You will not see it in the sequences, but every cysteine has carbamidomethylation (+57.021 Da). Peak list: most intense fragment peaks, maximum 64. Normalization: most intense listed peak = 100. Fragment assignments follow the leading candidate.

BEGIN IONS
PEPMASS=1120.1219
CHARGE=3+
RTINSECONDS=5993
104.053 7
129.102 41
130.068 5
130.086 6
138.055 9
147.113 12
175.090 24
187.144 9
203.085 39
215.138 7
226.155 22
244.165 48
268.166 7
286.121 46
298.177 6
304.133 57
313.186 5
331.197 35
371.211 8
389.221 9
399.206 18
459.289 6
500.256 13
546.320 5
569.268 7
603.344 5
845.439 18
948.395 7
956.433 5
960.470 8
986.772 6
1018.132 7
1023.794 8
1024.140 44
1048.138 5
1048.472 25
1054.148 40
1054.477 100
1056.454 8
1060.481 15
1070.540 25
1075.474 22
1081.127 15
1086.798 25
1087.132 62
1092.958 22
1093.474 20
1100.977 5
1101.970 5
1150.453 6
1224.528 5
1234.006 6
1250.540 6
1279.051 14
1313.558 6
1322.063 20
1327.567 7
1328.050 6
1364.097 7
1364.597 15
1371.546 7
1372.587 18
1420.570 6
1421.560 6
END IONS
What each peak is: 1087.132: p-H3PO4+++ | 304.133: b3+ | 244.165: y2+ | 286.121: b3-H2O+ | 129.102: y1-H2O+ | 203.085: b2+ | 331.197: y3+ | 175.090: a2+ | 226.155: y2-H2O+ | 1092.958: b20-H3PO4++ | 399.206: b4-H2O+ | 845.439: y8+ | 500.256: b5-H2O+ | 147.113: y1+ | 187.144: int(TL-CO) | 960.470: y9+ | 1371.546: y25-H3PO4++ | 215.138: int(TL) | 104.053: imm. M | 1328.050: y24-H3PO4++ | 459.289: y4+ | 1420.570: y25++ | 1150.453: b21-H3PO4++ | 130.086: y1-NH3+ | 313.186: y3-H2O+ | 603.344: y6+ | 546.320: y5+
Top candidate: MATLTSGGEKPN(deam)KDLES(ph)CS(ph)DDDNQGSKSPK at M+1, 0.85
Mods: deamidation on N12, phosphorylation on S17 and phosphorylation on S19
Theoretical neutral mass: 3356.3463 Da
Matched intensity: 50%
Species: Homo sapiens
Observed mass: 3357.344 Da (M+1 peak)

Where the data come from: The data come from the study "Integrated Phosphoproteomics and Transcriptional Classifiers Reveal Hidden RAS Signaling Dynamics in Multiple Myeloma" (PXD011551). The sample derives from Homo sapiens. Sample conditions: health: multiple myeloma; strain: AMO-1; extract: phosphopeptide enrichment (Fe3+-IMAC). Cleavage enzyme: trypsin. Data were collected with HCD fragmentation on Q Exactive Plus.